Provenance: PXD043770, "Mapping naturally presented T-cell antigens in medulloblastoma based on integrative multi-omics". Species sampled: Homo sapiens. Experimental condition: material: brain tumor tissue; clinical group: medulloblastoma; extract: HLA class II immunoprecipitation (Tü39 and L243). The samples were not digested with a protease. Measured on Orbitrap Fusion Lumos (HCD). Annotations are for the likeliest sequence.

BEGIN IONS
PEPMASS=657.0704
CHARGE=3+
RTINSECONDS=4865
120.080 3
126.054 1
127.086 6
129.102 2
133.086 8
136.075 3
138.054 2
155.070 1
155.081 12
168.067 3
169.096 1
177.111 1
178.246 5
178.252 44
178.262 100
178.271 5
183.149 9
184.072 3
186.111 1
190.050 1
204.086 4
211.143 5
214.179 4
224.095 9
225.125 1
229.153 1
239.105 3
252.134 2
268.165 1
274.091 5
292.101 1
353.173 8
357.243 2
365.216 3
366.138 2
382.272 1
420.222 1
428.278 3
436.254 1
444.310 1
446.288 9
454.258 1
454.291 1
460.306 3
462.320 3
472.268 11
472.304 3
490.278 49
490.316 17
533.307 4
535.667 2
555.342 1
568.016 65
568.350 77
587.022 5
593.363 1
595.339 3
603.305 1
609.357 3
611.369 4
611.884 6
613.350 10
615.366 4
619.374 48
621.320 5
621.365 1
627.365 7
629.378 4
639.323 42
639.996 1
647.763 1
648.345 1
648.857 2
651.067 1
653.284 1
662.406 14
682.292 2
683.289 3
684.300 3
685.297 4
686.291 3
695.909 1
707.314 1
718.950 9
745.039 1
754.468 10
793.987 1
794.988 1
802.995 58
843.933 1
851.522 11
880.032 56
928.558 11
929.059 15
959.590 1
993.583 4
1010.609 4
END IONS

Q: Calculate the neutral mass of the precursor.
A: 1968.189 Da. Working: subtract the proton mass 1.00728 from the m/z, then multiply by 3.

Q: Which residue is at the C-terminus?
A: It is glycine (G).

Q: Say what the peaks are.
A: y16³⁺ isotope at 568.350; y16³⁺ at 568.016; y15²⁺ at 802.995; y17²⁺ at 880.032; y18³⁺ at 619.374; y18²⁺ isotope at 929.059; y12²⁺ at 662.406; y18²⁺ at 928.558; y16²⁺ at 851.522; y14²⁺ at 754.468; a2 at 183.149; y13²⁺ at 718.950; y11²⁺ at 611.884; b2 at 211.143; y17³⁺ at 587.022; y9 at 1010.609; b6 at 533.307; y9-NH3 at 993.583; b4 at 365.216; PGP internal at 252.134; y6²⁺ at 357.243; p-H2O³⁺ at 651.067; PPALTL internal at 593.363; PGPPA internal at 420.222; b3 at 268.165; b10 at 959.590; y10²⁺ at 555.342; y15-H2O²⁺ at 793.987

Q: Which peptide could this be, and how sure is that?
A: IPGPPALTLVPAELVRIRG (99%)